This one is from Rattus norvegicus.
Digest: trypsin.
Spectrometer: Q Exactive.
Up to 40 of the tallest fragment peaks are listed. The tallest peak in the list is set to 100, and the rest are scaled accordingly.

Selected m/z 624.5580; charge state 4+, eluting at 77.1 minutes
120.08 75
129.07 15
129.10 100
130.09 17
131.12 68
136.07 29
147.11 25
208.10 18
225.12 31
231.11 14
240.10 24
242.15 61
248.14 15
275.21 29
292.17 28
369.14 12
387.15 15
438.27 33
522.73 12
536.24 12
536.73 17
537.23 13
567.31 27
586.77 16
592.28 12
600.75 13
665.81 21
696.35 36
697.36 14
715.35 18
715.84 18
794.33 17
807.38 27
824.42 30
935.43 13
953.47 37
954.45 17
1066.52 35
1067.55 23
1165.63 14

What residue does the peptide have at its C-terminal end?
Lysine (K)

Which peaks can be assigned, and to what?
147.11: y1, 275.21: y2, 438.27: y3, 567.31: y4, 696.35: y5, 824.42: y6, 953.47: y7, 1066.52: y8, 1165.63: y9, 242.15: b2, 592.28: b9++, 665.81: b10++, 715.35: b11++, 129.10: y1-H2O, 130.09: y1-NH3, 807.38: y6-NH3, 935.43: y7-H2O, 225.12: b2-NH3, 292.17: int. YK, 369.14: int. EQE-H2O, 387.15: int. EQE, 536.24: int. FNHH, 120.08: F immonium, 136.07: Y immonium

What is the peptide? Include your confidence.
LQQFFNHHMFVLEQEEYKK
Reliability: 99%